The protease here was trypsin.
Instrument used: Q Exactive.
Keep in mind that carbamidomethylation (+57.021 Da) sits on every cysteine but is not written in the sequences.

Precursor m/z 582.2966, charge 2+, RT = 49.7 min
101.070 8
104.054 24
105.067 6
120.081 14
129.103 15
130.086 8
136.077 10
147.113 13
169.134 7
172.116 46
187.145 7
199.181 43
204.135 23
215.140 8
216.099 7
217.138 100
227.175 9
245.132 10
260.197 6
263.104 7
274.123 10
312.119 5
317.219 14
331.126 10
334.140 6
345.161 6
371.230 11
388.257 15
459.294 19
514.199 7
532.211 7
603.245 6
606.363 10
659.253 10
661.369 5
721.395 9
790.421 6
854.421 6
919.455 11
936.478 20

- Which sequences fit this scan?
  MIEEAMAAIGK [0.99]

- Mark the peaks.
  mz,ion
147.113,y1+
204.135,y2+
317.219,y3+
388.257,y4+
459.294,y5+
661.369,y7+
790.421,y8+
919.455,y9+
245.132,b2+
129.103,y1-H2O+
130.086,y1-NH3+
371.230,y4-NH3+
217.138,a2+
274.123,internal AMA
345.161,internal AMAA
104.054,imm M

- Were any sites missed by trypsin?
  Count: 0.